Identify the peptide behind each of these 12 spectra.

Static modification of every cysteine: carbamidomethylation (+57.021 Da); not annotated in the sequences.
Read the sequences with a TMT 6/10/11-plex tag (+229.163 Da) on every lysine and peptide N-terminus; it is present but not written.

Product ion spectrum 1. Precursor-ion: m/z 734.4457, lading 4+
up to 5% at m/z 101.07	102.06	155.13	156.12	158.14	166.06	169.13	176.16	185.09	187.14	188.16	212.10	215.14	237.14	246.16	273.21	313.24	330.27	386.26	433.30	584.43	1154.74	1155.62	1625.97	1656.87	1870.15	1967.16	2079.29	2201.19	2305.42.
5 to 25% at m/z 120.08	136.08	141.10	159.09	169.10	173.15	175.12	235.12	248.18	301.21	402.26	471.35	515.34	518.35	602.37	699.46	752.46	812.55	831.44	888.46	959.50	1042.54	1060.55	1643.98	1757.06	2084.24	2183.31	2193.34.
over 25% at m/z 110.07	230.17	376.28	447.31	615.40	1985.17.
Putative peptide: ATISNDGATILKLLDVVHPAAK
Reliability: 99%
Could also be: none
Monoisotopic mass: 2933.7522 Da | Precursor mass error: +0.5 ppm | From protein: T-complex protein 1 subunit eta (CCT7, Q99832)
Interpreted peaks: immonium H at 110.07 | internal PA-CO at 141.10 | internal PA at 169.10 | internal TI-CO at 187.14 | internal TI at 215.14 | whole tag at 230.17 | internal HP at 235.12 | internal VH at 237.14 | a1 at 273.21 | b1 at 301.21 | y1 at 376.28 | b2 at 402.26 | y2 at 447.31 | internal LK at 471.35 | b3 at 515.34 | y3 at 518.35 | internal ILK at 584.43 | b4 at 602.37 | y4 at 615.40 | internal KLLD at 699.46 | y5 at 752.46 | b6 at 831.44 | b7 at 888.46 | b8 at 959.50 | b9-H2O at 1042.54 | b9 at 1060.55 | b10-H2O at 1155.62 | b12-H2O at 1625.97 | b12 at 1643.98 | b13 at 1757.06 | b14 at 1870.15 | b15-H2O at 1967.16 | b15 at 1985.17 | b16 at 2084.24 | b17 at 2183.31

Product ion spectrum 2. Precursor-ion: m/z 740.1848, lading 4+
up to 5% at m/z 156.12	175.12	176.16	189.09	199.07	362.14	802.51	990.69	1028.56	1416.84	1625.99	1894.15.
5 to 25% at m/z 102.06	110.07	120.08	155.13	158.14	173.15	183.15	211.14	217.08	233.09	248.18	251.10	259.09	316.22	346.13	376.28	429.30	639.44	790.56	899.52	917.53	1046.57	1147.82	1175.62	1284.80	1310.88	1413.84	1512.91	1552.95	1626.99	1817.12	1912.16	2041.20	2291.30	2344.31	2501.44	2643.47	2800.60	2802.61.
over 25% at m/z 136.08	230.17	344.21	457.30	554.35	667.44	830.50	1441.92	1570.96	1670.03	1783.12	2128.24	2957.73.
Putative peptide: NLPIYSEEIVEMYKGKK
Reliability: 99%
Could also be: none
Monoisotopic mass: 2956.7119 Da | Precursor mass error: -0.6 ppm | From protein: Myosin-9 (MYH9, P35579)
Interpreted peaks: immonium E at 102.06 | immonium Y at 136.08 | internal LP-CO at 183.15 | internal SE-CO at 189.09 | internal SE-H2O at 199.07 | internal LP at 211.14 | internal SE at 217.08 | whole tag at 230.17 | internal YS-H2O at 233.09 | internal YS at 251.10 | internal EE at 259.09 | a1 at 316.22 | b1 at 344.21 | internal SEE at 346.13 | y1 at 376.28 | a2 at 429.30 | b2 at 457.30 | b3 at 554.35 | a4 at 639.44 | b4 at 667.44 | y3 at 790.56 | a5 at 802.51 | b5 at 830.50 | b6-H2O at 899.52 | b6 at 917.53 | b7-H2O at 1028.56 | b7 at 1046.57 | y4 at 1147.82 | b8 at 1175.62 | y5 at 1310.88 | y6 at 1441.92 | y7-H2O at 1552.95 | y7 at 1570.96 | y8 at 1670.03 | y9 at 1783.12 | y10-H2O at 1894.15 | y10 at 1912.16 | y11 at 2041.20 | y12 at 2128.24 | y13 at 2291.30 | y15 at 2501.44 | parent at 2957.73

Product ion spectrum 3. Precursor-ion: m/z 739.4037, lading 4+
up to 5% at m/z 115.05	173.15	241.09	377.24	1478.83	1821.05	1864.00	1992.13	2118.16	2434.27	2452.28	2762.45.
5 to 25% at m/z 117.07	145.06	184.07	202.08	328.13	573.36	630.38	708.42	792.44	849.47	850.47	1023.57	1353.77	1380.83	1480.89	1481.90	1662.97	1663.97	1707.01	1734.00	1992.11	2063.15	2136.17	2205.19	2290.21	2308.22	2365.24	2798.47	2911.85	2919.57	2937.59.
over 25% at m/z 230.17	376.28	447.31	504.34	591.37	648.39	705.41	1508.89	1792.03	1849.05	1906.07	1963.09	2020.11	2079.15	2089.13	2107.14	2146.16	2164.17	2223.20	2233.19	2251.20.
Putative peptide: FKCEKQPGAGGGGGSGSGGSGAK
Reliability: 99%
Could also be: none
Monoisotopic mass: 2953.5851 Da | Precursor mass error: +0.2 ppm | From protein: Hepatocyte nuclear factor 3-alpha (FOXA1, P55317)
Interpreted peaks: internal GG at 115.05 | internal GS-CO at 117.07 | internal GS at 145.06 | internal GGS-H2O at 184.07 | internal GGS at 202.08 | whole tag at 230.17 | y1 at 376.28 | b1 at 377.24 | y2 at 447.31 | y3 at 504.34 | y4-H2O at 573.36 | y4 at 591.37 | y5-H2O at 630.38 | y5 at 648.39 | y6 at 705.41 | y7 at 792.44 | y8 at 849.47 | b4 at 1023.57 | b5 at 1380.83 | a6 at 1480.89 | a6 iso1 at 1481.90 | b6 at 1508.89 | b8 at 1662.97 | b8 iso1 at 1663.97 | b9 at 1734.00 | b15-NH3 at 2089.13 | b16-NH3 at 2146.16 | b17-NH3 at 2233.19 | b18-NH3 at 2290.21 | b20-NH3 at 2434.27

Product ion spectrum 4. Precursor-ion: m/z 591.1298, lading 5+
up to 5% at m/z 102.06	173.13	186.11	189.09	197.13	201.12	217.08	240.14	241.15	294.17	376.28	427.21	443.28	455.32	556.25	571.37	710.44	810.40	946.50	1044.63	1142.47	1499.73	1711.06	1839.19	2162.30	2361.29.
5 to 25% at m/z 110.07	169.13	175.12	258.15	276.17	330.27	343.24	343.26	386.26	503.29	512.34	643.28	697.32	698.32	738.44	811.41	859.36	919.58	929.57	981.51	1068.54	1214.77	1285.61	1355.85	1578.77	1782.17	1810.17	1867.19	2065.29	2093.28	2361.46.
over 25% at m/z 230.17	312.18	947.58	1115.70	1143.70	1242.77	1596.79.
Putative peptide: ICSKPVVLPKGPESESEDHR
Reliability: 99%
Could also be: none
Monoisotopic mass: 2950.6155 Da | Precursor mass error: -1.0 ppm | From protein: DNA-dependent protein kinase catalytic subunit (PRKDC, P78527)
Interpreted peaks: immonium E at 102.06 | immonium H at 110.07 | internal PV-CO at 169.13 | y1 at 175.12 | internal ES-CO at 189.09 | internal PV at 197.13 | internal ES at 217.08 | whole tag at 230.17 | y2-H2O at 294.17 | y2 at 312.18 | b1 at 343.26 | y3 at 427.21 | internal KP at 455.32 | b2 at 503.29 | internal PKG at 512.34 | y4 at 556.25 | y5 at 643.28 | internal PKGPE at 738.44 | y7 at 859.36 | a4 at 919.58 | b4-H2O at 929.57 | b4 at 947.58 | b5 at 1044.63 | a6 at 1115.70 | y10 at 1142.47 | b6 at 1143.70 | a7 at 1214.77 | b7 at 1242.77 | b8 at 1355.85 | y11 at 1499.73 | y12-H2O at 1578.77 | y12 at 1596.79 | a10 at 1782.17 | b10 at 1810.17 | a11 at 1839.19 | b11 at 1867.19 | a13 at 2065.29 | b13 at 2093.28 | b14-H2O at 2162.30

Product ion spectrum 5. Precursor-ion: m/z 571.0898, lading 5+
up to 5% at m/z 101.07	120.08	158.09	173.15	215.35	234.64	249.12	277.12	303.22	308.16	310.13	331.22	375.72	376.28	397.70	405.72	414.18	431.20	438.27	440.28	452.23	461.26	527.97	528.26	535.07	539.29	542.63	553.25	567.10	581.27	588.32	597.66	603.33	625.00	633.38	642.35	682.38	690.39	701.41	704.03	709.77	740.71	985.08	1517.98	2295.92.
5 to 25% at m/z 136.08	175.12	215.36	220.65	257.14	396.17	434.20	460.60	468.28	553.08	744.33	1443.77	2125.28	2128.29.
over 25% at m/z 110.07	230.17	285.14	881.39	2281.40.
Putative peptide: THM[+15.9949]QDLKDVTNNVHYENYR
Reliability: 99%
Could also be: none
Monoisotopic mass: 2850.4125 Da | Precursor mass error: +0.1 ppm | From protein: Septin-7 (SEPTIN7, Q16181)
Interpreted peaks: immonium Q at 101.07 | immonium H at 110.07 | immonium Y at 136.08 | y1-NH3 at 158.09 | y1 at 175.12 | whole tag at 230.17 | b2++ at 234.64 | a1 at 303.22 | b3++ at 308.16 | b1 at 331.22 | a2 at 440.28 | y3 at 452.23 | b2 at 468.28 | y4 at 581.27 | internal DLKD at 701.41 | y5 at 744.33 | y6 at 881.39 | b8 at 1443.77

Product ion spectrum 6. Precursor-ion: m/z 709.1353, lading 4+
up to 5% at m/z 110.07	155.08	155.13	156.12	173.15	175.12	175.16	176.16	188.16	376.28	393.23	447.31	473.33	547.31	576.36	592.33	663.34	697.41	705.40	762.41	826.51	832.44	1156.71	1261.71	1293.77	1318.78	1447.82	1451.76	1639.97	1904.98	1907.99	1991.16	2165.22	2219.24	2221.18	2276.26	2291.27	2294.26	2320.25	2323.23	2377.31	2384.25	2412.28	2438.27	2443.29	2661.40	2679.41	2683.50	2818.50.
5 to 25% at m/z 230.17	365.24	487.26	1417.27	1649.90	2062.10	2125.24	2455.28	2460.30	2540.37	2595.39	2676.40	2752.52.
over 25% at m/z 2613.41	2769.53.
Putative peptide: YM[+15.9949]ESSWKEQQKEEAK
Reliability: 90%
Could also be: none
Monoisotopic mass: 2832.5139 Da | Precursor mass error: -0.6 ppm | From protein: Protein SPT2 homolog (SPTY2D1, Q68D10)
Interpreted peaks: whole tag at 230.17 | a1 at 365.24 | y1 at 376.28 | b1 at 393.23 | y2 at 447.31 | y3 at 576.36 | y4 at 705.40 | y7 at 1318.78 | parent++ at 1417.27 | y8 at 1447.82 | b8-CH4SO at 1451.76 | y10 at 1991.16 | y12 at 2165.22 | y13-H2O at 2276.26 | y13 at 2294.26 | b13-CH4SO at 2323.23 | y14-CH4SO at 2377.31

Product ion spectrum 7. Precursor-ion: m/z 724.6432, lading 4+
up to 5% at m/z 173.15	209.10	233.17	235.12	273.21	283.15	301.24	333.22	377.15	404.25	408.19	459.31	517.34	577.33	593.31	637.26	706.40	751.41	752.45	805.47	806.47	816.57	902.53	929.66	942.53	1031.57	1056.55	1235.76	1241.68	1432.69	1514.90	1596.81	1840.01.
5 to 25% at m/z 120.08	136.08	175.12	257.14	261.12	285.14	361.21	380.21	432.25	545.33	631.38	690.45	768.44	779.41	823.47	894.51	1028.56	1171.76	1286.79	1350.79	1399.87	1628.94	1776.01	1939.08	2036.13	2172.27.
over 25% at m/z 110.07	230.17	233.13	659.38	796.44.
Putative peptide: MALNHPYFNDLDNQIKKM[+15.9949]
Reliability: 99%
Could also be: none
Monoisotopic mass: 2894.5391 Da | Precursor mass error: +1.6 ppm | From protein: Cyclin-dependent kinase 1 (CDK1, P06493)
Interpreted peaks: immonium H at 110.07 | immonium F at 120.08 | immonium Y at 136.08 | whole tag at 230.17 | internal PY-CO at 233.13 | internal HP at 235.12 | internal PY at 261.12 | a1 at 333.22 | b1 at 361.21 | internal FND at 377.15 | a2 at 404.25 | internal PYF at 408.19 | b2 at 432.25 | y2-CH4SO at 459.31 | a3 at 517.34 | b3 at 545.33 | b8-H2O++ at 593.31 | a4 at 631.38 | internal PYFND at 637.26 | b4 at 659.38 | a5 at 768.44 | b5-NH3 at 779.41 | b5 at 796.44 | y3-CH4SO at 816.57 | y4-CH4SO at 929.66 | a7 at 1028.56 | b7 at 1056.55 | y6-CH4SO at 1171.76 | y6 at 1235.76 | y7-CH4SO at 1286.79 | y7 at 1350.79 | y8-CH4SO at 1399.87 | b10 at 1432.69 | y9-CH4SO at 1514.90 | y10-CH4SO at 1628.94 | y11-CH4SO at 1776.01 | y11 at 1840.01 | y12-CH4SO at 1939.08 | y13-CH4SO at 2036.13

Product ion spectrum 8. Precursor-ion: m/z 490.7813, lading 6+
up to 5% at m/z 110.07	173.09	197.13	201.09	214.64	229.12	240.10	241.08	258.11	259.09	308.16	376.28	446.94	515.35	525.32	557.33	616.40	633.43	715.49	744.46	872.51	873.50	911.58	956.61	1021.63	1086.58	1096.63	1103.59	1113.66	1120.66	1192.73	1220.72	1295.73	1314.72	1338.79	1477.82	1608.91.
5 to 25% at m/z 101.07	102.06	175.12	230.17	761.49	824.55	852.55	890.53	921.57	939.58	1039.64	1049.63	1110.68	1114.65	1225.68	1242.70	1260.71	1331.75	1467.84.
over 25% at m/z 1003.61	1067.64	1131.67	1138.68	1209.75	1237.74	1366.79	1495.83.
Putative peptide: QKHSQAVEELAEQLEQTKR
Reliability: 99%
Could also be: none
Monoisotopic mass: 2938.6445 Da | Precursor mass error: -0.1 ppm | From protein: Myosin-9 (MYH9, P35579)
Interpreted peaks: immonium Q at 101.07 | immonium E at 102.06 | immonium H at 110.07 | internal AE-CO at 173.09 | y1 at 175.12 | internal AE at 201.09 | internal VE at 229.12 | whole tag at 230.17 | internal EQ-H2O at 240.10 | internal EE-H2O at 241.08 | internal EQ at 258.11 | internal EE at 259.09 | y2-NH3 at 515.35 | b5-H2O++ at 525.32 | y7-H2O++ at 557.33 | y3-NH3 at 616.40 | y3 at 633.43 | b2 at 715.49 | y4-NH3 at 744.46 | y4 at 761.49 | a3 at 824.55 | b3 at 852.55 | y5-H2O at 872.51 | y5-NH3 at 873.50 | y5 at 890.53 | a4 at 911.58 | b4-H2O at 921.57 | b4 at 939.58 | y6 at 1003.61 | a5 at 1039.64 | b5-H2O at 1049.63 | b5 at 1067.64 | a6 at 1110.68 | y7-H2O at 1113.66 | y7-NH3 at 1114.65 | b6-H2O at 1120.66 | y7 at 1131.67 | b6 at 1138.68 | a7 at 1209.75 | b7-NH3 at 1220.72 | b7 at 1237.74 | y8-H2O at 1242.70 | y8 at 1260.71 | y9-NH3 at 1314.72 | y9 at 1331.75 | a8 at 1338.79 | b8 at 1366.79 | a9 at 1467.84 | b9-H2O at 1477.82 | b9 at 1495.83 | b10 at 1608.91

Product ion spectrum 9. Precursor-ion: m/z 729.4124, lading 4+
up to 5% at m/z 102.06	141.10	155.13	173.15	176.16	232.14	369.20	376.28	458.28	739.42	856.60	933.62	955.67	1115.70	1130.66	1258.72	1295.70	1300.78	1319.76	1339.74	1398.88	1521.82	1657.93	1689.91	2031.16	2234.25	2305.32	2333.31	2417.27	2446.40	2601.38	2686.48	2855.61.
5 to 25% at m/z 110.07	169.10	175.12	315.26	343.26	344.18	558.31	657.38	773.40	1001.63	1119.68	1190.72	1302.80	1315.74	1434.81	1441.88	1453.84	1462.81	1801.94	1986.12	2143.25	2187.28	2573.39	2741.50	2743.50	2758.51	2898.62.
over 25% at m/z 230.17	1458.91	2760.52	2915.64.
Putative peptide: ISGGNDKQGFPMKQGVLTHGR
Reliability: 90%
Could also be: none
Monoisotopic mass: 2913.6216 Da | Precursor mass error: -0.4 ppm | From protein: Small ribosomal subunit protein eS6 (RPS6, P62753)
Interpreted peaks: immonium H at 110.07 | y1 at 175.12 | whole tag at 230.17 | y2 at 232.14 | a1 at 315.26 | b1 at 343.26 | y3 at 369.20 | y7 at 739.42 | b6 at 773.40 | b7 at 1130.66 | b8 at 1258.72 | b9 at 1315.74 | a10 at 1434.81 | b10 at 1462.81

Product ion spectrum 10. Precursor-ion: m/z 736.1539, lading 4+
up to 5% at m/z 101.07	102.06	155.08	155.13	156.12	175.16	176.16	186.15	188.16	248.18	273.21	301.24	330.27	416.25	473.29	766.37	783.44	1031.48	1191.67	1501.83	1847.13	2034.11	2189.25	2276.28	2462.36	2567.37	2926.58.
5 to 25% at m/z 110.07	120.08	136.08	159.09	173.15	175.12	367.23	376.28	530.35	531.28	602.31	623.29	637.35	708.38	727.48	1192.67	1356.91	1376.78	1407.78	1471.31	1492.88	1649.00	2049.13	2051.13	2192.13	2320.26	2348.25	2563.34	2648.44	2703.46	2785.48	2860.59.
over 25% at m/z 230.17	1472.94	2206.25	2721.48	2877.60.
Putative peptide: WDAWNELKGTSKEDAM[+15.9949]K
Reliability: 90%
Could also be: none
Monoisotopic mass: 2940.5827 Da | Precursor mass error: +1.3 ppm | From protein: Acyl-CoA-binding protein (DBI, P07108)
Interpreted peaks: immonium E at 102.06 | immonium W at 159.09 | whole tag at 230.17 | y1 at 376.28 | b1 at 416.25 | y3-CH4SO at 530.35 | b2 at 531.28 | b3 at 602.31 | b6 at 1031.48 | y9-CH4SO at 1376.78 | parent++ at 1471.31 | b8 at 1501.83 | y11-CH4SO at 1847.13 | y14-CH4SO at 2276.28 | a14 at 2320.26 | b14 at 2348.25 | y16-CH4SO at 2462.36

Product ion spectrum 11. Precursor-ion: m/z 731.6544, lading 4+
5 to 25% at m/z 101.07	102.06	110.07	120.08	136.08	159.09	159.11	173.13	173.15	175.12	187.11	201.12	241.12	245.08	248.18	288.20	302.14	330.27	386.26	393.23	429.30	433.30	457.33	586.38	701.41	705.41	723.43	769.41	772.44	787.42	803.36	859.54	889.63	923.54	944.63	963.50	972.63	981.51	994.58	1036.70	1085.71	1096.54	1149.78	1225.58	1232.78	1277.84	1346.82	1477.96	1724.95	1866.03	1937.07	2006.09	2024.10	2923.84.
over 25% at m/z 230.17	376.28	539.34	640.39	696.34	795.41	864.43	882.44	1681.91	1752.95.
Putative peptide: YSTDVSVDEVKALASLM[+15.9949]TYK
Reliability: 99%
Could also be: none
Monoisotopic mass: 2922.5869 Da | Precursor mass error: +0.6 ppm
Interpreted peaks: immonium E at 102.06 | immonium Y at 136.08 | internal VS-CO at 159.11 | internal SL-CO at 173.13 | internal VS at 187.11 | internal SL at 201.12 | whole tag at 230.17 | internal DE at 245.08 | internal DVS at 302.14 | y1 at 376.28 | b1 at 393.23 | internal KA at 429.30 | internal VK at 457.33 | y2 at 539.34 | internal EVK at 586.38 | y3 at 640.39 | b4 at 696.34 | internal DEVK at 701.41 | y4-CH4SO at 723.43 | y4-H2O at 769.41 | y4 at 787.42 | b5 at 795.41 | b6-H2O at 864.43 | b6 at 882.44 | y6-CH4SO at 923.54 | b7-H2O at 963.50 | b7 at 981.51 | y7-CH4SO at 994.58 | b8 at 1096.54 | b9 at 1225.58 | b11 at 1681.91 | a12 at 1724.95 | b12 at 1752.95 | b13 at 1866.03 | b14 at 1937.07 | b15-H2O at 2006.09 | b15 at 2024.10

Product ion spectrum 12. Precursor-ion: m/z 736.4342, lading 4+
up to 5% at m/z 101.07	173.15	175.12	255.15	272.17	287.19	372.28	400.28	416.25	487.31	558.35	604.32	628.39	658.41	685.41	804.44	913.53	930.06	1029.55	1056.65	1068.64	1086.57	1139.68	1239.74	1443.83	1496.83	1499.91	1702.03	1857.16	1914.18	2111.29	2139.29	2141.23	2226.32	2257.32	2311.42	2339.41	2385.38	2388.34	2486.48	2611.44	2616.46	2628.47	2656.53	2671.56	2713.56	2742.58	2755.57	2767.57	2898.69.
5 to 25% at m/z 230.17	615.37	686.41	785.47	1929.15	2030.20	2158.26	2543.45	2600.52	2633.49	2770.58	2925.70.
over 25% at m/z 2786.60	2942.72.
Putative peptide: GISAGAVQTAGKKGPQSLFNAPR
Reliability: 99%
Could also be: none
Monoisotopic mass: 2941.7070 Da | Precursor mass error: +0.2 ppm | From protein: 28S rRNA (cytosine(4447)-C(5))-methyltransferase (NOP2, P46087)
Interpreted peaks: immonium Q at 101.07 | y1 at 175.12 | whole tag at 230.17 | y2-NH3 at 255.15 | y2 at 272.17 | b1 at 287.19 | a2 at 372.28 | b2 at 400.28 | b3 at 487.31 | b4 at 558.35 | y5 at 604.32 | b5 at 615.37 | a6 at 658.41 | b6 at 686.41 | b7 at 785.47 | y7 at 804.44 | b8 at 913.53 | y9 at 1029.55 | y10 at 1086.57 | y11 at 1443.83 | b12 at 1499.91 | b13 at 1857.16 | b14 at 1914.18 | y14 at 1929.15 | y15 at 2030.20 | a16 at 2111.29 | b16 at 2139.29 | y16-NH3 at 2141.23 | y16 at 2158.26 | b17 at 2226.32 | y17 at 2257.32 | a18 at 2311.42 | b18 at 2339.41 | y19 at 2385.38 | b19 at 2486.48 | y21 at 2543.45 | b20 at 2600.52 | y22 at 2656.53 | b21 at 2671.56 | parent at 2942.72

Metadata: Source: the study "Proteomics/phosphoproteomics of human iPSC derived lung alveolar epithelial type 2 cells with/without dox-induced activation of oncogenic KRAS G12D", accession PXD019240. Origin (species): Homo sapiens. Proteins were cut into peptides with trypsin. Mass spectrometer used: Q Exactive HF-X. These are deconvoluted peaks, so an ion of higher charge, the precursor included, can appear at its 1+ m/z.